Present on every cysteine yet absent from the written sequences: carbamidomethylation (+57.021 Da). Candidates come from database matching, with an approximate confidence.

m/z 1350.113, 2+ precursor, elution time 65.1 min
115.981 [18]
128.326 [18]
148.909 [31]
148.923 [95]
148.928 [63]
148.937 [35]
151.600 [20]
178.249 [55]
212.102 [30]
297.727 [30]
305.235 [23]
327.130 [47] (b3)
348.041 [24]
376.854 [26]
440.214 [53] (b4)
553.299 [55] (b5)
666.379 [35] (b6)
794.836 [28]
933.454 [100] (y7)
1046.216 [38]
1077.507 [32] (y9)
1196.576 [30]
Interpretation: DPNLLLFDSGDFCQGSPYFTMFK
Reliability: 90%
Theoretical neutral mass: 2698.2084 Da; Explained intensity: 36%; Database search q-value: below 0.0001; Neutral mass: 2698.211 Da; Order not shown by the fragments: D1-N3, F7-Q14, G15-S16, P17-K23

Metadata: Sample: Prevotella intermedia ATCC 25611 = DSM 20706. Recorded for this sample: strain: ATCC 25611. Proteins were subjected to digestion with trypsin. What were the spectra measured on? Orbitrap Fusion Lumos.